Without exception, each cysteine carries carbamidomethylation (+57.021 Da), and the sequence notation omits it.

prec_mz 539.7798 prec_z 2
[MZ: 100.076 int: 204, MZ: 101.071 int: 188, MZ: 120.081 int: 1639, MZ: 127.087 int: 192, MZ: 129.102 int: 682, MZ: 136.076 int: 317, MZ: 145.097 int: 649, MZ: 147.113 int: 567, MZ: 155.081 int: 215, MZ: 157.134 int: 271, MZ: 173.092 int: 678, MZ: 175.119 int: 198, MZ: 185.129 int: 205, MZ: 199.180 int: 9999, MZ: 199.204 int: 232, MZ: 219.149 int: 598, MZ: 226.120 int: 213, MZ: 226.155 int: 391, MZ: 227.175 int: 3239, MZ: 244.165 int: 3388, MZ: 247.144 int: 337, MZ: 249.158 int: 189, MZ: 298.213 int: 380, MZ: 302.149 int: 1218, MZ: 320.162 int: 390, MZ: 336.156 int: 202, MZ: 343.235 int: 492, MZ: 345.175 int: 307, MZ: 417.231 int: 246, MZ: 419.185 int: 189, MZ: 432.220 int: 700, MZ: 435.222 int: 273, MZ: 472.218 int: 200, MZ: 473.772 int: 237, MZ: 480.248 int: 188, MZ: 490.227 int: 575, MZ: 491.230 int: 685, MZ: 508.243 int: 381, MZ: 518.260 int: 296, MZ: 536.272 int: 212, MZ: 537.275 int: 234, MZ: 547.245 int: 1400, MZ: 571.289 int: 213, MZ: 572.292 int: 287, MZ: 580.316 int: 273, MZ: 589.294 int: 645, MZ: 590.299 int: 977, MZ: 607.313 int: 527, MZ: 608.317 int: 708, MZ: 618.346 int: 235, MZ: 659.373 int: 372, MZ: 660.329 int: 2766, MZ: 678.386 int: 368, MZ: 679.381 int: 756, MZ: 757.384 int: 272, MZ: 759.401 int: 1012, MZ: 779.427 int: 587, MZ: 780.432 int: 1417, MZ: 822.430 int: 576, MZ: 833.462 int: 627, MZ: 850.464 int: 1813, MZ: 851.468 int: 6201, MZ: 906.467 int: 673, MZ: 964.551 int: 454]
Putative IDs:
1. ATFVIN[+0.9840]GAER	0.99
Molecular formula: C47H75N13O16
Monoisotopic mass: 1077.5455 Da
Error: -0.4 ppm
Explained intensity: 21%
Bonds covered: 6 of 9
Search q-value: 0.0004
Precursor neutral mass: 1077.545 Da
Identified fragments: 120.08 imm. F; 145.10 a2; 155.08 b2-18; 173.09 b2; 175.12 y1; 302.15 b3-18; 320.16 b3; 432.22 y4; 547.25 y5; 660.33 y6; 757.38 b8-18; 759.40 y7; 906.47 y8

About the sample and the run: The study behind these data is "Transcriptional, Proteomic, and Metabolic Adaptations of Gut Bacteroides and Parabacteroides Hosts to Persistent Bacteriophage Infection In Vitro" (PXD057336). enzyme=trypsin. Instrument and fragmentation method: Orbitrap Exploris 480, HCD.